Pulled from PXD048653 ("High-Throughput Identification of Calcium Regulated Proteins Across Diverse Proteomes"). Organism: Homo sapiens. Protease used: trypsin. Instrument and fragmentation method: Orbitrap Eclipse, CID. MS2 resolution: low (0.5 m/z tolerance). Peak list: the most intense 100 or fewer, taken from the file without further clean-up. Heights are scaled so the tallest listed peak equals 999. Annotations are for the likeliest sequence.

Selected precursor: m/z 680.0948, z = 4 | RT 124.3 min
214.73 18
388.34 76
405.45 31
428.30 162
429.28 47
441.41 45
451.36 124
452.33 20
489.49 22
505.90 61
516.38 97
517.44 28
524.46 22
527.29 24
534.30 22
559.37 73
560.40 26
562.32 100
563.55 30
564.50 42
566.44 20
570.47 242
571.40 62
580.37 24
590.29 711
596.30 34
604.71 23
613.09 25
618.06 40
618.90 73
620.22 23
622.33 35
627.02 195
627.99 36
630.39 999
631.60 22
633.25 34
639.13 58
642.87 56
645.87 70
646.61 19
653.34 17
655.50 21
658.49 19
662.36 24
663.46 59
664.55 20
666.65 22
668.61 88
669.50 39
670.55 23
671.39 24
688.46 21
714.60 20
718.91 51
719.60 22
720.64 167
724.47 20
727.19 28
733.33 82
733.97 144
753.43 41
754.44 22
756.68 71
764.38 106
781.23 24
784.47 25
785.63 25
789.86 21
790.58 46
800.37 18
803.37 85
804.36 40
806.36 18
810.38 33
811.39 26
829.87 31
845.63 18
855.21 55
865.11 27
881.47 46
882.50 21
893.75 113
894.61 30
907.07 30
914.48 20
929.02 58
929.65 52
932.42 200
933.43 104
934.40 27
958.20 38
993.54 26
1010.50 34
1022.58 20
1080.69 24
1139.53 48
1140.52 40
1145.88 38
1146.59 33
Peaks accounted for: y4 (428.30), y5 +M (559.37), y6 +E (688.46), y7 +D (803.37), y8 +E (932.42), y10 2+ +TK(tmtpro) (733.33), b2 +(tmtpro)-WM (622.33), b3 +M (753.43), b4 +G (810.38), b5 +A (881.47), b6 +E (1010.50), b7 +E (1139.53), b8 2+ +L (627.02), b10 2+ +TK(tmtpro) (893.75), b9-H2O 2+ (668.61), y4 iso1 (429.28), y5 iso1 (560.40), b3 iso1 (754.44), y7 iso1 (804.36), b5 iso1 (882.50), y8 iso1 (933.43), b7 iso1 (1140.52)
Peptide matches: {"(tmtpro)-WMMGAEELTK(tmtpro)EDEMPVGR": "99%"}
PTMs: a TMTpro tag on the N-terminus and a TMTpro tag on K10; Formula: C105[13C]14H191N25[15N]4O36S3; Calculated mass: 2716.3520 Da; Intensity explained: 24%; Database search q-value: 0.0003; Species: Homo sapiens